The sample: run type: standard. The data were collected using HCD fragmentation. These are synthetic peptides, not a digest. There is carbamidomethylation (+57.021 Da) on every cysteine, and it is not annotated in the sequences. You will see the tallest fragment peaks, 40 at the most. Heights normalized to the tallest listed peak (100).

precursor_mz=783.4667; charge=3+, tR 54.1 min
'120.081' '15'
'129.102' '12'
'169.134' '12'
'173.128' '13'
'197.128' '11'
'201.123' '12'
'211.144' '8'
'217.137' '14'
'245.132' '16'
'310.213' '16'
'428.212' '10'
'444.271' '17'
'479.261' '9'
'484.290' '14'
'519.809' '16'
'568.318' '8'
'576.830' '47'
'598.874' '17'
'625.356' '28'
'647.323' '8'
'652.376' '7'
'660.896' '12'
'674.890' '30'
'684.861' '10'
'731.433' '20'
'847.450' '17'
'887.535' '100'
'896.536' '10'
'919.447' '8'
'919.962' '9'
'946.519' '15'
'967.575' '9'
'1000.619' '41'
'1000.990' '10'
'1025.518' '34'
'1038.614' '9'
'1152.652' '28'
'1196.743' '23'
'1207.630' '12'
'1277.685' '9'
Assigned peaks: y8 887.535 | b10++ 576.830 | y9 1000.619 | b12++ 674.890 | b11++ 625.356 | b10 1152.652 | y11 1196.743 | b13++ 731.433 | y11++ 598.874 | y8++ 444.271 | b9++ 519.809 | int(PVL) 310.213 | immonium F 120.081 | b8++ 484.290 | int(PV-CO) 169.134 | y1-H2O 129.102 | int(PV) 197.128 | b7 896.536 | y4 479.261 | b9 1038.614 | b8 967.575 | b10-NH3++ 568.318 | int(LP) 211.144
Peptide matches:
* KYLHQLIAANPVLPLVVFANK (good, 90%)
PTMs: none
Molecular formula: C113H182N28O26
Calculated monoisotopic mass: 2347.3780 Da
Bond coverage: 8 of 20
Residues whose order the peaks leave open: K1-I7, P14-V17, F18-K21